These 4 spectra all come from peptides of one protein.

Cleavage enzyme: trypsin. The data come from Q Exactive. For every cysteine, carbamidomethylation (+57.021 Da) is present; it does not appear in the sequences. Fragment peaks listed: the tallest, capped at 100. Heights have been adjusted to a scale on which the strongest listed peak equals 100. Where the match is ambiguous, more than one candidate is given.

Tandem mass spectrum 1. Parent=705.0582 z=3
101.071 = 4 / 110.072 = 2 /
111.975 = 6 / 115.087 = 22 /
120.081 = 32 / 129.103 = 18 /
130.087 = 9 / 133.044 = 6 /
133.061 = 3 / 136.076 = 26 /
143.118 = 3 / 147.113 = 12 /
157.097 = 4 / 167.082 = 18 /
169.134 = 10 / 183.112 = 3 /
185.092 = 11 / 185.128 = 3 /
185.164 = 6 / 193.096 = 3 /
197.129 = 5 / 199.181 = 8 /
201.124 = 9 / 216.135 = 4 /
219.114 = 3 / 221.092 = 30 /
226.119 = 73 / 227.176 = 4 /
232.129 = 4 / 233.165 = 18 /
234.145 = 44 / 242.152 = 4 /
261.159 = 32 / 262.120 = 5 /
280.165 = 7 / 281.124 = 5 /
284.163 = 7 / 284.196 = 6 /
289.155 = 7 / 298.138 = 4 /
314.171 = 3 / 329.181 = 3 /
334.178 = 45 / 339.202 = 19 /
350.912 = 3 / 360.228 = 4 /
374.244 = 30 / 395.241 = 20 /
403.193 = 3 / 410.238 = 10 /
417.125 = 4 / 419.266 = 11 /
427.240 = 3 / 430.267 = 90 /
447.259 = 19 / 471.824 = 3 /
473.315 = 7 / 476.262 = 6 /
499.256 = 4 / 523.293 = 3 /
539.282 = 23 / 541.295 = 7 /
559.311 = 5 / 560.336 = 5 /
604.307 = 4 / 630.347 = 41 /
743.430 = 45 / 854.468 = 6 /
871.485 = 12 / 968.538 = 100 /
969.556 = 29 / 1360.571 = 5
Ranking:
1) YGLIISSNPSLPQIAEPVSK (0.99)
Identified fragments:
968.538: y9
430.267: y4
226.119: internal PQ
743.430: y7
334.178: b3
234.145: y2
630.347: y6
221.092: b2
136.076: immonium Y
539.282: internal PQIAE
447.259: b4
339.202: internal LPQ
167.082: internal PS-H2O
129.103: y1-H2O
871.485: y8
147.113: y1
185.092: internal PS
419.266: a4
410.238: internal PQIA
169.134: internal PV-CO
201.124: internal IS
130.087: y1-NH3
199.181: internal LI-CO
541.295: y5-H2O
284.163: internal PVS
476.262: y9-NH3++
284.196: internal GLI
854.468: y8-NH3
560.336: b5
559.311: y5
197.129: internal PV
101.071: immonium Q
157.097: internal PS-CO
216.135: y2-H2O
227.176: internal LI
242.152: internal QI
298.138: internal AEP
427.240: y8-H2O++
183.112: internal IS-H2O
314.171: internal IAE
185.128: internal IA
193.096: a2

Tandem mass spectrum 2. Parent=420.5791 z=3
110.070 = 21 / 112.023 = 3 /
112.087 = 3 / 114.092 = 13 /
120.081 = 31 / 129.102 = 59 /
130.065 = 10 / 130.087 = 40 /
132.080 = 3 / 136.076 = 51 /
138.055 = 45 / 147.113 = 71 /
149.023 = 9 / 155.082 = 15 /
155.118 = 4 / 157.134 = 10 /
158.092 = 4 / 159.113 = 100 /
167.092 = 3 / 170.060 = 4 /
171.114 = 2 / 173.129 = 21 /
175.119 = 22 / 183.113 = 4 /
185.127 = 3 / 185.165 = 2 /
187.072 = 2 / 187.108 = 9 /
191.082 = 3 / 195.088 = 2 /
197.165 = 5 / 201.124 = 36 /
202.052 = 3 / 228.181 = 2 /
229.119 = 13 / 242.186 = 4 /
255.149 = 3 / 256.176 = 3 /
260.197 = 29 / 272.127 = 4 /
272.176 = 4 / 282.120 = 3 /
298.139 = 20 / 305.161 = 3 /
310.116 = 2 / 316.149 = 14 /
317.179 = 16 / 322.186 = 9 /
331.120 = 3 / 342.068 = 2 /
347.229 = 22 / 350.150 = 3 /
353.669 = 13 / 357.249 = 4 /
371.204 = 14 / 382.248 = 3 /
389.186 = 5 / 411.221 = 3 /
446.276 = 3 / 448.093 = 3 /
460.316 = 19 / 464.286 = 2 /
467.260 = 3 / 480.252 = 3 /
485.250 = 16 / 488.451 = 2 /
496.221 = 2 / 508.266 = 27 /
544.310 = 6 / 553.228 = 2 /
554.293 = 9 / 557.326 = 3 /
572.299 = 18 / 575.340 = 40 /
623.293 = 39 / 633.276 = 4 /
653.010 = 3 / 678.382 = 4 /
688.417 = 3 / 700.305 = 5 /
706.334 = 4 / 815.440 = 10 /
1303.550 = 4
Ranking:
1) KIADGSLDLSIK (0.99)
Identified fragments:
147.113: y1
129.102: y1-H2O
130.087: y1-NH3
575.340: y5
260.197: y2
347.229: y3
298.139: internal SLD-H2O
460.316: y4
572.299: b6
316.149: internal SLD
554.293: b6-H2O
544.310: a6
242.186: b2
688.417: y6
411.221: b4-NH3
467.260: b5-H2O
557.326: y5-H2O

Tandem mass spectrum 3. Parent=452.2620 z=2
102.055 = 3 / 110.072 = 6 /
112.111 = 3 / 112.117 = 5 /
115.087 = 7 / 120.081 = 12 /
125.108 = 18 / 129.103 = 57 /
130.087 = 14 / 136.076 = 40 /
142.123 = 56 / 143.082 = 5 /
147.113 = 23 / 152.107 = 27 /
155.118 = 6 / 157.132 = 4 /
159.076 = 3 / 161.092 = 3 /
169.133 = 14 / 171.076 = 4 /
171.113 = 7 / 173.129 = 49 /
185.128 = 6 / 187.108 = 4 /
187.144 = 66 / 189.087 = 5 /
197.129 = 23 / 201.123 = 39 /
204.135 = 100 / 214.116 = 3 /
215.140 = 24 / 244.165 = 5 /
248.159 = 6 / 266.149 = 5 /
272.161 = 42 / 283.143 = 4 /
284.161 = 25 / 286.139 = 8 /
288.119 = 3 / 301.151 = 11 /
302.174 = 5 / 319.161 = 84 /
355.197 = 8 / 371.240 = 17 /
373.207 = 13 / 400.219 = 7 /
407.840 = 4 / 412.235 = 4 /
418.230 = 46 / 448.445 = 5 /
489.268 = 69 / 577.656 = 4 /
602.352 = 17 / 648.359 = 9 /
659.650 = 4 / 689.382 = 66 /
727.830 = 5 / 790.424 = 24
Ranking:
1) LTSLAVDGK (0.99)
Identified fragments:
204.135: y2
319.161: y3
489.268: y5
689.382: y7
187.144: a2
129.103: y1-H2O
173.129: internal SL-CO
418.230: y4
272.161: internal SLA
201.123: internal SL
284.161: b3-H2O
790.424: y8
215.140: b2
147.113: y1
197.129: b2-H2O
602.352: y6
130.087: y1-NH3
373.207: internal TSLA
301.151: y3-H2O
286.139: internal AVD
171.113: internal AV
400.219: y4-H2O
185.128: internal LA
189.087: internal TS
302.174: b3
157.132: internal LA-CO
171.076: internal TS-H2O
187.108: y2-NH3
161.092: internal TS-CO

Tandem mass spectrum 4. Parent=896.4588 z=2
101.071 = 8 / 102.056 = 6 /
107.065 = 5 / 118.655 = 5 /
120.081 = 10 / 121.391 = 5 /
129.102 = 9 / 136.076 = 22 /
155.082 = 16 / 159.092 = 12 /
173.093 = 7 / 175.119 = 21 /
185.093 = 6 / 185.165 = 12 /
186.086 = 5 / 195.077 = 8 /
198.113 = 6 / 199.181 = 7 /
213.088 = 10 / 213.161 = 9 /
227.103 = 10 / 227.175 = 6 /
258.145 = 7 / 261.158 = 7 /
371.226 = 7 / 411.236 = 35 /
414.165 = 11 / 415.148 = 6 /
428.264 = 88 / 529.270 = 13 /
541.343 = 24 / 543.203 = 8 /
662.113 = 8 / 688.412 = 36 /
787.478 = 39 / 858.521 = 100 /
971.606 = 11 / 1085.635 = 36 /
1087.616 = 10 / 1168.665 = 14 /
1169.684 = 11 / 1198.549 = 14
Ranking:
1) QTDSQM[+15.9949]NIAVFLPGVR (0.99)
Identified fragments:
858.521: y8
428.264: y4
787.478: y7
688.412: y6
1085.635: y10
411.236: y4-NH3
541.343: y5
175.119: y1
155.082: internal PG
971.606: y9
414.165: b4-H2O
120.081: immonium F
213.088: b2-NH3
543.203: b5-NH3
101.071: a1
261.158: internal FL
415.148: b4-NH3

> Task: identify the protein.
Lipoprotein (TPE_1058, S6A8B8, Treponema pedis).

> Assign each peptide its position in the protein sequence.
QTDSQMNIAVFLPGVR (27-42), LTSLAVDGK (87-95), YGLIISSNPSLPQIAEPVSK (96-115), KIADGSLDLSIK (334-345).

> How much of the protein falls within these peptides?
In residues: 57 of 345, or 17%.